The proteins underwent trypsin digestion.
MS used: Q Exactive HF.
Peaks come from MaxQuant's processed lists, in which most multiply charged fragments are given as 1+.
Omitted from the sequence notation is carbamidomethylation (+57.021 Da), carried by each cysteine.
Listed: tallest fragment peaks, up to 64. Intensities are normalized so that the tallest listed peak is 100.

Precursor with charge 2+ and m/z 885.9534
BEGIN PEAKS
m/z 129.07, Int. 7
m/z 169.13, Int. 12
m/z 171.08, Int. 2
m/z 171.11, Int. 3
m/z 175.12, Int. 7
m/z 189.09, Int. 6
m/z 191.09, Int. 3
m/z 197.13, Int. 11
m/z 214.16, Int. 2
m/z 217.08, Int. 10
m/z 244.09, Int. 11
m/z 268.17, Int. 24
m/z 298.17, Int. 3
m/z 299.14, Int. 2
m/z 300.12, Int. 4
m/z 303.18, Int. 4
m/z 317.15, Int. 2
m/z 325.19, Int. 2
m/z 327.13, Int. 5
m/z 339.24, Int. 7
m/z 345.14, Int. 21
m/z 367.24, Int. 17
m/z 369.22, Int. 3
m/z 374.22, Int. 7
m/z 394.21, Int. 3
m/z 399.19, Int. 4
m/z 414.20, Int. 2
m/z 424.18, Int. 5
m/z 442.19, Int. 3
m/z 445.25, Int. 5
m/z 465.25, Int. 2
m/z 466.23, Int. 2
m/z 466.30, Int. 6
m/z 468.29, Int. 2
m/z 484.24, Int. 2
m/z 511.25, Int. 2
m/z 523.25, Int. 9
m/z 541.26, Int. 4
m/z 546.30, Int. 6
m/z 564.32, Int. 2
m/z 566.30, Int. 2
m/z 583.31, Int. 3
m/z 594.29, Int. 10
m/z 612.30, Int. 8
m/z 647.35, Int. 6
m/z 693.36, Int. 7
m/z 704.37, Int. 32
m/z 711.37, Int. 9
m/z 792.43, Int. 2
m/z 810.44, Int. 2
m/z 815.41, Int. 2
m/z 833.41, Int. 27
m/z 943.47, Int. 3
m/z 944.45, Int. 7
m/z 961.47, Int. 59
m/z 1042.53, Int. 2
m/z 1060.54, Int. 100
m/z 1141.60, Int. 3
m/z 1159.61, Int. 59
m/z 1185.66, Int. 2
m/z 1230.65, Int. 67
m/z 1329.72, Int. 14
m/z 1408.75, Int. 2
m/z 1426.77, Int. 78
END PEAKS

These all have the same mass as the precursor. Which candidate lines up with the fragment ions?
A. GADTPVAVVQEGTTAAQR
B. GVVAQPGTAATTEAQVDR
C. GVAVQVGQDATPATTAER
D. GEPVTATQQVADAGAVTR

Answer: A
Matched b and y ions stand at 22 for A, 1 for B, 1 for C and 2 for D.

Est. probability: 0.99
Interpreted peaks: 1060.54 = y10 | 1426.77 = y14 | 1230.65 = y12 | 961.47 = y9 | 1159.61 = y11 | 704.37 = y7 | 833.41 = y8 | 268.17 = int(PVA) | 345.14 = b4 | 367.24 = int(PVAV) | 1329.72 = y13 | 169.13 = int(PV-CO) | 244.09 = b3 | 197.13 = int(PV) | 217.08 = int(DT) | 594.29 = b7-H2O | 711.37 = b8 | 523.25 = b6-H2O | 612.30 = b7 | 175.12 = y1 | 944.45 = y9-NH3 | 693.36 = b8-H2O | 374.22 = y3 | 129.07 = b2 | 546.30 = y5 | 466.30 = int(PVAVV) | 189.09 = int(DT-CO) | 647.35 = y6 | 424.18 = b5-H2O | 445.25 = y4 | 327.13 = b4-H2O | 303.18 = y2 | 541.26 = b6 | 298.17 = int(TPV) | 442.19 = b5 | 943.47 = y9-H2O | 171.11 = int(VA) | 1141.60 = y11-H2O | 369.22 = int(TPVA) | 810.44 = b9 | 1042.53 = y10-H2O | 317.15 = a4 | 792.43 = b9-H2O | 414.20 = a5 | 815.41 = y8-H2O | 1408.75 = y14-H2O